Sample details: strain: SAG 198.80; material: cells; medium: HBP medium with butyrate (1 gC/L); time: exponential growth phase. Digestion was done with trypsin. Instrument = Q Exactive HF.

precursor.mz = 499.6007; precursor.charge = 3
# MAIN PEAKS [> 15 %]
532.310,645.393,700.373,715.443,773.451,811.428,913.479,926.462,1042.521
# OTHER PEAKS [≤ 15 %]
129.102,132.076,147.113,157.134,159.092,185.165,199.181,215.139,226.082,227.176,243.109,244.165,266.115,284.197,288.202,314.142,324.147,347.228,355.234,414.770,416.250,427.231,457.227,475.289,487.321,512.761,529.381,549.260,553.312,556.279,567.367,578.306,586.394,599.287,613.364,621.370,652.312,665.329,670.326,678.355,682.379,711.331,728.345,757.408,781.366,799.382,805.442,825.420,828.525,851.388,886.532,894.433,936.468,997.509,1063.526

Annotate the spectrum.
129.102 -> y1-H2O, 147.113 -> y1, 226.082 -> b2-NH3, 243.109 -> b2, 244.165 -> y2, 416.250 -> y4, 512.761 -> y9-H2O^2+, 553.312 -> y5, 578.306 -> y10^2+, 682.379 -> y6-H2O, 700.373 -> y6, 913.479 -> y8, 926.462 -> b8-H2O, 1042.521 -> y9, 1063.526 -> b9-H2O

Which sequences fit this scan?
NQVLENVFHTAPK
How sure: high

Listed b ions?
b2.

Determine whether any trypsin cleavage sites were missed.
Missed cleavages: none.